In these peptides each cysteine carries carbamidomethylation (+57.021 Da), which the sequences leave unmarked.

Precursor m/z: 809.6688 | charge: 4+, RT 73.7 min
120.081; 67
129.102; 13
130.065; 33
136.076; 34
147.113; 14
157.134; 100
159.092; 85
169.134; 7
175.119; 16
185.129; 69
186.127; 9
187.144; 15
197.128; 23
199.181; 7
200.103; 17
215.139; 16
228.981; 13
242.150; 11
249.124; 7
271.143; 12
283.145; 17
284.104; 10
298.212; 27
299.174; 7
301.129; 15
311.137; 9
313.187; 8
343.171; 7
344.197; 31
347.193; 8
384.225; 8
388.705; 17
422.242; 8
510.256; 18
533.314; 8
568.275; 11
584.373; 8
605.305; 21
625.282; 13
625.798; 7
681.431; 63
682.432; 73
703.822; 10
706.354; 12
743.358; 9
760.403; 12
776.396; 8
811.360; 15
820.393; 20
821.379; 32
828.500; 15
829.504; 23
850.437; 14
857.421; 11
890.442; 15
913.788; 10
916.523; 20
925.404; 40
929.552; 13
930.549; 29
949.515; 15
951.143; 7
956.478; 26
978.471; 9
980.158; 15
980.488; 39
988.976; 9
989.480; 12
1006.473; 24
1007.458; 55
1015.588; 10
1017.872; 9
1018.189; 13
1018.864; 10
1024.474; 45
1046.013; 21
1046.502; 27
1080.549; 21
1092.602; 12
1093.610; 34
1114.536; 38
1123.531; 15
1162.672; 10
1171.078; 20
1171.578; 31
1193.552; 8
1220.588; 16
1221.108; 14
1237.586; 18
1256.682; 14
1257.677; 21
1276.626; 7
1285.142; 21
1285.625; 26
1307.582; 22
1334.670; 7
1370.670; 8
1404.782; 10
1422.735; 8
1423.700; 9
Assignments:
mz,ion
175.119,y1+
533.314,y4+
776.396,y6+
388.705,y6++
568.275,y9++
625.798,y10++
988.976,y16++
1046.013,y17++
1114.536,y18++
743.358,y18+++
1171.078,y19++
1220.588,y20++
1285.142,y21++
1334.670,y22++
913.788,y23+++
956.478,y25+++
980.158,y26+++
185.129,b2+
298.212,b3+
1276.626,y21-NH3++
157.134,a2+
200.103,int(AGA)
242.150,int(LAG)
271.143,int(AGAA)
299.174,int(GAAV)
313.187,int(LAGA)
120.081,immonium F
980.488,y26+++ isotope
989.480,y16++ isotope
1171.578,y19++ isotope
First choice: AILAGAAVEVLHNFTLIHDDIMDQDTTRR (near certain)
Share of listed intensity explained: 33%
Bond coverage: 16 of 28
Residues whose order the peaks leave open: A1-I2, G5-A6, F14-D19, I21-D23, Q24-D25, T26-R28
Further peaks fit a co-eluting peptide: RADYVTNWWNVVNWDYAEK, 3+, precursor 810.38. Ions: y1+ 147.113, b3+ 343.171, y3+ 347.193, y4+ 510.256, b5+ 605.305, y5+ 625.282, b6+ 706.354, y6+ 811.360, b7+ 820.393, y7+ 925.404, b8+ 1006.473, y8+ 1024.474, y10+ 1237.586

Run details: The sample: organism: Metallosphaera javensis; material: whole cells; treatment: none (host monoculture). Digestion: trypsin. Instrument and fragmentation method: Orbitrap Exploris 480, HCD.